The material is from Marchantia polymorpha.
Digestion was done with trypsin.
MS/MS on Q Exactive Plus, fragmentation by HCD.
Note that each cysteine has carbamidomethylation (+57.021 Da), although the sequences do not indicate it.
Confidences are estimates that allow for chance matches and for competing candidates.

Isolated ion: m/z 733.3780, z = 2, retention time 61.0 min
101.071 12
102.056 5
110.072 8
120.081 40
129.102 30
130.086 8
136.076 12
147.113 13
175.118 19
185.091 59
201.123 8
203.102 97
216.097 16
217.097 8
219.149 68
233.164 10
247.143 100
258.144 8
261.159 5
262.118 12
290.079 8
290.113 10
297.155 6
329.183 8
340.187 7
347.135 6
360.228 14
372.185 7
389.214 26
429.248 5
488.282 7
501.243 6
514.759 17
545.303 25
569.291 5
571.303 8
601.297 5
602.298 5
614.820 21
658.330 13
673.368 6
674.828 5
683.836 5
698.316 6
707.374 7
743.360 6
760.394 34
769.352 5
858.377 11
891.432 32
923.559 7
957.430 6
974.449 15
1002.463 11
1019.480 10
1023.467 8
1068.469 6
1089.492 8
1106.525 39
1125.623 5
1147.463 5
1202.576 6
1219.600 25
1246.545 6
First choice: VFLSQMSQGVNQK [almost certain]
Formula: C63H104N18O20S
Residues the ladder does not order: S4-Q5, N11-Q12
Annotated peaks:
immonium Q: 101.07
immonium F: 120.08
y1-H2O: 129.10
y1-NH3: 130.09
y1: 147.11
int. LS: 201.12
int. SQ: 216.10
a2: 219.15
int. FL-CO: 233.16
b2: 247.14
y2-NH3: 258.14
int. FL: 261.16
int. LSQ: 329.18
int. SQM: 347.14
b3: 360.23
y3-NH3: 372.19
y3: 389.21
b4-H2O: 429.25
y4: 488.28
y9-H2O 2+: 501.24
y5: 545.30
y11-H2O 2+: 601.30
y6: 673.37
y12 2+: 683.84
y7-NH3: 743.36
y7: 760.39
y8: 891.43
y9-NH3: 1002.46
y10-NH3: 1089.49
y10: 1106.53
y11-NH3: 1202.58
y11: 1219.60